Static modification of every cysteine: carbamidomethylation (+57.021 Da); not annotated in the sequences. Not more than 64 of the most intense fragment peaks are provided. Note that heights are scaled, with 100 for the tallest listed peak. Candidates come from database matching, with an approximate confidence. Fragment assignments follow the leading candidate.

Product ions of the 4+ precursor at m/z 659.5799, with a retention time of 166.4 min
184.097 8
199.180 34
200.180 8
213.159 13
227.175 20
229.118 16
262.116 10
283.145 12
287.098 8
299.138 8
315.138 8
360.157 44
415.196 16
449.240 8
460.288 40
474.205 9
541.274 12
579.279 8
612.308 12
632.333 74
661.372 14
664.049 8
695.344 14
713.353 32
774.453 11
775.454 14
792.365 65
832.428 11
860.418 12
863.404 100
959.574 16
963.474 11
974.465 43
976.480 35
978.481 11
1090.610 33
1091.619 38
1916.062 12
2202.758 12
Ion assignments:
y4	460.288
y6 +GD	632.333
y7 +C	792.365
y8 +A	863.404
y9 +L	976.480
b5	541.274
b6 +A	612.308
b7 +T	713.353
b8 +F	860.418
b9 +N	974.465
b7-H2O	695.344
a8	832.428
internal-LL-CO	199.180
internal-LL	227.175
internal-FN	262.116
Peptide call: RPASEATFNVFYYLLACGDATLR - 90%
Mass error: +0.2 ppm
Intensity explained: 60%
Bonds covered: 10 of 22
Protein: Unconventional myosin-XVIIIa (Myo18a, Q9JMH9)
Species: Mus musculus

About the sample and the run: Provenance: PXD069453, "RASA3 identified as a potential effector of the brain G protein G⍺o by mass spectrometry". Sample from Mus musculus. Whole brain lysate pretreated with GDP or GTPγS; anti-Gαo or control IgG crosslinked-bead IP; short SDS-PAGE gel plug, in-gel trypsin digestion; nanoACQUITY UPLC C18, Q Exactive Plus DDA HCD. The sample: material: whole brain lysate immunoprecipitate; treatment: anti-Gαo IP, GTPγS; dose: 100 µM nucleotide; extract: gel plug in-gel tryptic digest. Enzyme: trypsin. Acquired on Q Exactive Plus with HCD.